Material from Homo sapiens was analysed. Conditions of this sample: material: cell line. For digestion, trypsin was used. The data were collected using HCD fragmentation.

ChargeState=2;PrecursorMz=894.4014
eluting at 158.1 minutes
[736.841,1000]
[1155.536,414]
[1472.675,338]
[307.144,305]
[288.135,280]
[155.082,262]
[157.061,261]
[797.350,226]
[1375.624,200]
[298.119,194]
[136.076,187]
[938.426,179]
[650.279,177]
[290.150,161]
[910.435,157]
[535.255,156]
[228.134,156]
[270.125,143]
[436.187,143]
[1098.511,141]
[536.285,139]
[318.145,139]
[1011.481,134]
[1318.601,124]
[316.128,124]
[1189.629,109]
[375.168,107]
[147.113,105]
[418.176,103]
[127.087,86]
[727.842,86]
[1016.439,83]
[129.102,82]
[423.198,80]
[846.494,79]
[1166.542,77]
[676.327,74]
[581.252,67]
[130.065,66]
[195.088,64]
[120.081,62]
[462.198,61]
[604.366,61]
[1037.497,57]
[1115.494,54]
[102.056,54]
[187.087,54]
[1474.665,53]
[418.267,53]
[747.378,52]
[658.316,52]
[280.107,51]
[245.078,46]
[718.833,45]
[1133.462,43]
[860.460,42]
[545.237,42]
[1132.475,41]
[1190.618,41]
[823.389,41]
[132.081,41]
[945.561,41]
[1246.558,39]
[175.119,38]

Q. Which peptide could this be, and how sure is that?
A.
1) EWPGYGSTLFDVEC[Carbamidomethyl]K (secure, 99%)

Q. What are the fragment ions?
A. {"y1": 147.113, "y2": 307.144, "y3": 436.187, "y4": 535.255, "y5": 650.279, "y6": 797.350, "y7": 910.435, "y8": 1011.481, "y9": 1098.511, "y10": 1155.536, "y11": 1318.601, "y12": 1375.624, "y13": 1472.675, "y13++": 736.841, "b2": 316.128, "y1-H2O": 129.102, "y3-H2O": 418.176, "y13-H2O++": 727.842, "b2-H2O": 298.119, "a1": 102.056, "a2": 288.135, "int(PG-CO)": 127.087, "int(PG)": 155.082, "int(PGY)": 318.145, "int(PGYG)": 375.168, "int(PGYGS)": 462.198, "immonium F": 120.081, "immonium Y": 136.076}

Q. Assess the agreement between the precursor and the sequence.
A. Computed m/z 894.4009, giving +0.6 ppm error.

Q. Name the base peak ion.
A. The peak at m/z 736.841 comes from y13++, that is, the last 13 residues (PGYGSTLFDVECK), charge 2+.